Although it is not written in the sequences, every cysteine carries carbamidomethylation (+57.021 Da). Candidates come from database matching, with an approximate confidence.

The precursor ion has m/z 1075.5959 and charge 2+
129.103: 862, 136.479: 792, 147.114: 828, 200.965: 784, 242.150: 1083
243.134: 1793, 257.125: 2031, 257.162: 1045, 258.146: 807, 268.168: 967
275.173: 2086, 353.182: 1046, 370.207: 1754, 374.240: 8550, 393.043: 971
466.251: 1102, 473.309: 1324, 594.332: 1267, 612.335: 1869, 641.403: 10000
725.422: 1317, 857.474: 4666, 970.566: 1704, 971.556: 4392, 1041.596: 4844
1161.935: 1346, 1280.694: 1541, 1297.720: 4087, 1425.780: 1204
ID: ELIQQLQQQALSEPAVVQK 99%
Modifications: none
Chemical formula: C94H160N26O31
Monoisotopic mass: 2149.1743 Da
Precursor mass error: +1.4 ppm
Bonds covered: 12 of 18
Source protein: Large ribosomal subunit protein bL28m (MRPL28, Q13084)
Residues: 233-251
Annotation:
129.103: 862 (y1-H2O), 136.479: 792 (unassigned), 147.114: 828 (y1), 200.965: 784 (unassigned), 242.150: 1083 (int(IQ))
243.134: 1793 (b2), 257.125: 2031 (int(QQ)), 257.162: 1045 (y2-H2O), 258.146: 807 (y2-NH3), 268.168: 967 (int(PAV))
275.173: 2086 (y2), 353.182: 1046 (unassigned), 370.207: 1754 (int(IQQ)), 374.240: 8550 (y3), 393.043: 971 (unassigned)
466.251: 1102 (unassigned), 473.309: 1324 (y4), 594.332: 1267 (b5-H2O), 612.335: 1869 (b5), 641.403: 10000 (y6)
725.422: 1317 (b6), 857.474: 4666 (y8), 970.566: 1704 (y9), 971.556: 4392 (unassigned), 1041.596: 4844 (y10)
1161.935: 1346 (unassigned), 1280.694: 1541 (y12-NH3), 1297.720: 4087 (y12), 1425.780: 1204 (y13)

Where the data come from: The sample originates from Homo sapiens. Sample details: strain: HEK293T; material: cells; method: Q Exactive, data-dependent MS/MS. Ion dissociation was performed by HCD.